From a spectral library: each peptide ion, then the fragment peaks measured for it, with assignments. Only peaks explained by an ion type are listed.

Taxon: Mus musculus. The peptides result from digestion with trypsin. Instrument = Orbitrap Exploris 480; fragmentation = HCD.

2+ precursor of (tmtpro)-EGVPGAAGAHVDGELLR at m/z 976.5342
'175.120','1763'(y1+) '305.216','657'(whole tag) '401.289','882'(y3+) '406.264','456'(a1+) '434.259','2258'(b1+)
'491.281','4562'(b2+) '562.355','4760'(a3+) '576.313','337'(b10++) '576.814','404'(b10++ M+1) '587.354','10000'(y5+)
'590.350','5820'(b3+) '685.354','277'(y6-NH3+) '702.381','615'(y6+) '744.426','313'(b5+) '801.452','350'(y7+)
'815.462','425'(b6+) '886.500','324'(b7+) '938.511','448'(y8+) '939.514','521'(y8+ M+1) '943.522','268'(b8+)
'1014.559','503'(b9+) '1015.563','522'(b9+ M+1) '1066.569','438'(y10+) '1137.608','434'(y11+) '1265.663','343'(y13+)
'1345.704','655'(y14-NH3+) '1346.698','1005'(y14-NH3+ M+1) '1362.720','3824'(y14+) '1518.811','603'(y16+)
Confidence: very strong, 99%

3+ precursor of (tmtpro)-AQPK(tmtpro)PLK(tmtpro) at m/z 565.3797
'305.216','3194'(whole tag) '348.258','1337'(a1+) '376.254','3423'(b1+) '451.323','3681'(y1+) '476.318','957'(a2+)
'504.313','6481'(b2+) '517.339','2589'(b4++) '595.913','3351'(y5++) '622.410','448'(b6++) '622.911','639'(b6++ M+1)
'651.430','1097'(y6-NH3++) '659.945','450'(y6++) '661.461','10000'(y3+) '1190.822','567'(y5+)
Confidence: strong, 85%